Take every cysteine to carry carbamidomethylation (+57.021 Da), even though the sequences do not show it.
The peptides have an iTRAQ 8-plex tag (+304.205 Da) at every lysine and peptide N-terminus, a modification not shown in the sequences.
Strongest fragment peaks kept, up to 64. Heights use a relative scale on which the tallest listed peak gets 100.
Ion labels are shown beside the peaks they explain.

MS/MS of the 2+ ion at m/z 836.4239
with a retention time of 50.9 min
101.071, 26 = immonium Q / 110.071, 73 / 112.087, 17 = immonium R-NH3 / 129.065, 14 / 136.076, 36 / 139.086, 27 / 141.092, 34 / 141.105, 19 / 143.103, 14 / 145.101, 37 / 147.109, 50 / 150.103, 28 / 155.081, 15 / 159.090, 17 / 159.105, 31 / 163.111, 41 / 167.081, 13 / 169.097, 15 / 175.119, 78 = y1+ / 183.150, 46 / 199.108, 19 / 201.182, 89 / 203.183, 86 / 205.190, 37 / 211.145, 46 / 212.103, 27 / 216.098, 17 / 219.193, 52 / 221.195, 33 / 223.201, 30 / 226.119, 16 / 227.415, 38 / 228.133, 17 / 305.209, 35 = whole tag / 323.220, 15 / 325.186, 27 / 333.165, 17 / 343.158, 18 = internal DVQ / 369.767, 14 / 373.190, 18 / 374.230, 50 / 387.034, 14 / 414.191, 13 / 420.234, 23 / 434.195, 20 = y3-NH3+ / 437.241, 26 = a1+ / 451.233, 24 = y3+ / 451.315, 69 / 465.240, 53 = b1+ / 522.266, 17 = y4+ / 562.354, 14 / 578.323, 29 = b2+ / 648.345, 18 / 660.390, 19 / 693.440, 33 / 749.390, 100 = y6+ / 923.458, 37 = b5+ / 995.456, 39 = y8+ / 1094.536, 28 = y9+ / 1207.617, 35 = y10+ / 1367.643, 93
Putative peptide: CLVMDVQAFER, probability 99%
Modified residues: only the fixed ones
Explained intensity: 29%
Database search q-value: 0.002
Measured neutral mass: 1670.833 Da
Residues the ladder does not order: M4-D5, V6-Q7, F9-E10

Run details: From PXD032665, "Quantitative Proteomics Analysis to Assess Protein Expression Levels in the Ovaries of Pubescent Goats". Organism of origin: Capra hircus. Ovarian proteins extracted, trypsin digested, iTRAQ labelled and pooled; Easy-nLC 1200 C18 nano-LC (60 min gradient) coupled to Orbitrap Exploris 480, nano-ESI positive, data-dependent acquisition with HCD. Conditions of this sample: strain: Anhui white goat; material: ovary; itraq mix: prepubertal and pubertal ovaries. Enzymatic digestion was performed using trypsin.